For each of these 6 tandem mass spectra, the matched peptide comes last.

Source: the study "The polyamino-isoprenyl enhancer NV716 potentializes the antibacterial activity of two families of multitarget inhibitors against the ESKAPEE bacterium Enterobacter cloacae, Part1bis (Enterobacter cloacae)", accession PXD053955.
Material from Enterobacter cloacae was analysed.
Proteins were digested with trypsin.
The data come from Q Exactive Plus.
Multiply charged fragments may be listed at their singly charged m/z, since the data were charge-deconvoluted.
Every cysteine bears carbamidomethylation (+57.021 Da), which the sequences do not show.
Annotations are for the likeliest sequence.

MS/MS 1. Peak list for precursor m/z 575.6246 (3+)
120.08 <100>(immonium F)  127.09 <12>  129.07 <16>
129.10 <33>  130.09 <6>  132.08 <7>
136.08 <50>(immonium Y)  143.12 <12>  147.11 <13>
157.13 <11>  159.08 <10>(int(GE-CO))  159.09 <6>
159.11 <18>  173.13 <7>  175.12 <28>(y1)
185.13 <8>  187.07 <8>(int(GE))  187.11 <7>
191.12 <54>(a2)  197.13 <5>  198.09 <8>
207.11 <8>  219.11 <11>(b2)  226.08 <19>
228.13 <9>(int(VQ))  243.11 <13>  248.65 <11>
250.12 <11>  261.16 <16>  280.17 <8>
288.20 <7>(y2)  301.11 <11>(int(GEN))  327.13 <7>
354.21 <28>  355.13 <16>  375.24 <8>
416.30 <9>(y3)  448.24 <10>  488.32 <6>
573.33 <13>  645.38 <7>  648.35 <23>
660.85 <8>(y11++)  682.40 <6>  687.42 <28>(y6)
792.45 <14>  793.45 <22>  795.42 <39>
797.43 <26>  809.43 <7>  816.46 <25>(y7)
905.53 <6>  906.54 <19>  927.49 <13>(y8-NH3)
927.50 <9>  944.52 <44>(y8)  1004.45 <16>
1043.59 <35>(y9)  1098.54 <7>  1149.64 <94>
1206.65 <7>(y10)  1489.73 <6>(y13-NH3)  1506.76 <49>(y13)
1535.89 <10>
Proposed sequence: AFGENYVQEGVDKIR - 99%
Order not shown by the fragments: A1-F2, G3-E4, G10-D12

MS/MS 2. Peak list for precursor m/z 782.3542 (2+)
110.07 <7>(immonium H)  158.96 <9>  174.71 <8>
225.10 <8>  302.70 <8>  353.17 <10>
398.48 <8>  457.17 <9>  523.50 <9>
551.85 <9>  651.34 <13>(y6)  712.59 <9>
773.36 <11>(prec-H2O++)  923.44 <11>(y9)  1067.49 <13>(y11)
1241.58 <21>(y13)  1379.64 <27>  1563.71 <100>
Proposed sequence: GQHSSGSGQSPGHGQR - 90%
Protein's organism: Homo sapiens
Order not shown by the fragments: G1-H3, G6-S7, G8-S10, P11-R16

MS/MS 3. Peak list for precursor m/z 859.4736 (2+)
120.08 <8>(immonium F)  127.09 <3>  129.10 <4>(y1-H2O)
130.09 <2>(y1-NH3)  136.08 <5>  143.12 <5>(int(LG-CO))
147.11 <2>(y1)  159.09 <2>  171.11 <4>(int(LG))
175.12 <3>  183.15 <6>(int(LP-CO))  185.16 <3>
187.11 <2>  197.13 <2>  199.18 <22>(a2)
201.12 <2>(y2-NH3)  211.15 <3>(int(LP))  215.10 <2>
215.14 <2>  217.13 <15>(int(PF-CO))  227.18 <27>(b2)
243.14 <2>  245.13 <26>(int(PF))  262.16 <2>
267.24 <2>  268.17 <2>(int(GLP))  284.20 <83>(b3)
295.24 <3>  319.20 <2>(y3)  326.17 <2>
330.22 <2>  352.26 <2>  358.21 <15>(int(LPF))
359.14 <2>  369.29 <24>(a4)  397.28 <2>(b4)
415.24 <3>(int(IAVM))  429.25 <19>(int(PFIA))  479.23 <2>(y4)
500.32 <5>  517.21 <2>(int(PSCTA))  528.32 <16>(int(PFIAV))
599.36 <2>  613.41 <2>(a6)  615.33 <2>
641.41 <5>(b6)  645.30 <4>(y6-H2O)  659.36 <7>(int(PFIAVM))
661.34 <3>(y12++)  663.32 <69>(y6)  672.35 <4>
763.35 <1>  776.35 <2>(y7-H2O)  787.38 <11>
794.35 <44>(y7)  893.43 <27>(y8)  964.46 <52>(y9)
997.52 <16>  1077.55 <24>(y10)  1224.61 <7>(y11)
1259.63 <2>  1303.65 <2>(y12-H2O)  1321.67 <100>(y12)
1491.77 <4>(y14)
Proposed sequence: LLGLPFIAVMPSCTAK - 99%
Order not shown by the fragments: P11-S12, T14-A15

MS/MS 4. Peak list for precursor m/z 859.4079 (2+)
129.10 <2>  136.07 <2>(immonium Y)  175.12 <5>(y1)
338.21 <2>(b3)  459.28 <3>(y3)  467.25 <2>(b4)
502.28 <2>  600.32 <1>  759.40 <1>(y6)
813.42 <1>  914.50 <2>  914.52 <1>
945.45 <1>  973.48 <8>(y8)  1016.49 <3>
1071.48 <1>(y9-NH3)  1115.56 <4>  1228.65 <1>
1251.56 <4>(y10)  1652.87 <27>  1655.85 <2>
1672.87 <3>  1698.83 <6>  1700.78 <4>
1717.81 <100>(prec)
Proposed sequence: [Gln->pyro-Glu]-QLLEYDDVANDQRR - 90%
Protein's organism: Enterobacter cloacae
Order not shown by the fragments: Q1-L3, Y5-D6, D7-V8, A9-D11, Q12-R13

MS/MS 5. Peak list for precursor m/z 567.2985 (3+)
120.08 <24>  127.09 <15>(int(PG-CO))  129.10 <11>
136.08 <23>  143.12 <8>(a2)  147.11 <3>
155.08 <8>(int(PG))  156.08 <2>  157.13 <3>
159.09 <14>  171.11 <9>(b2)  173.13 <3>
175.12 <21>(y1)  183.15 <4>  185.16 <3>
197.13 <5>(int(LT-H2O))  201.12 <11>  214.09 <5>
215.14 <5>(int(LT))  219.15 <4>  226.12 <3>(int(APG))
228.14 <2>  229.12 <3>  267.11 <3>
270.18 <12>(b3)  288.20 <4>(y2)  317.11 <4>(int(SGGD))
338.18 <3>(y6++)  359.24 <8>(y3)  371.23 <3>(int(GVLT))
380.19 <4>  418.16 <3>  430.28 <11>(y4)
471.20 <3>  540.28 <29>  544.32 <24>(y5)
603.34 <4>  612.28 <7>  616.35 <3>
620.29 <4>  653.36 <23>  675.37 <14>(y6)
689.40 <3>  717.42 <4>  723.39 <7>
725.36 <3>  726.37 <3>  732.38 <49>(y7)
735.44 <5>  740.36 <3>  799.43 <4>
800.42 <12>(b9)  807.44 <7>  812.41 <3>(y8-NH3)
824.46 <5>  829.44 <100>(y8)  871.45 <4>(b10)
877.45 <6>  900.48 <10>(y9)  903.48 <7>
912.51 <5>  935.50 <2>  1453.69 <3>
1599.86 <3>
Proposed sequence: IGVLTSGGDAPGMNAAIR - 99%
Protein's organism: Enterobacter cloacae
Order not shown by the fragments: I1-G2, L4-D9

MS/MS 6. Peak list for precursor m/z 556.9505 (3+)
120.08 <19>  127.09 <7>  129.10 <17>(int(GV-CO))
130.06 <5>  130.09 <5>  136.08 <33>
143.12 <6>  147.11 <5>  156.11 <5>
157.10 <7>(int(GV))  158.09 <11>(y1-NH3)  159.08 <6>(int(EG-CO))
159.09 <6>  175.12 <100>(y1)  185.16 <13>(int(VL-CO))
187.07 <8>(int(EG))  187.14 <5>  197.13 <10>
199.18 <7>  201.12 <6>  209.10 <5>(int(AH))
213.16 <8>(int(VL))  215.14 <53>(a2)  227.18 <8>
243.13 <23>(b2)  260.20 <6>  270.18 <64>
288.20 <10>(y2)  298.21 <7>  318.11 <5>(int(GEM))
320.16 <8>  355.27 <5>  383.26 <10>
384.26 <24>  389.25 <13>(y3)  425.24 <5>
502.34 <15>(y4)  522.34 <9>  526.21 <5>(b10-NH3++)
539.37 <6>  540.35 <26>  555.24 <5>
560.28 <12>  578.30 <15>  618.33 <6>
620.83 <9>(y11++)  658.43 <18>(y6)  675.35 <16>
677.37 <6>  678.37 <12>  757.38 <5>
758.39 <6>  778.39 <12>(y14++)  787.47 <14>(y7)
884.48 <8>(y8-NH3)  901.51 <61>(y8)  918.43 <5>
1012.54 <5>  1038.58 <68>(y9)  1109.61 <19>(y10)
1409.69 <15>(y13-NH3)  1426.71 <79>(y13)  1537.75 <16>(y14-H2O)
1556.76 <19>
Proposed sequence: LEGEMAHNEGVLTLR - 99%
Protein's organism: Enterobacter cloacae
Order not shown by the fragments: G3-E4, G10-V11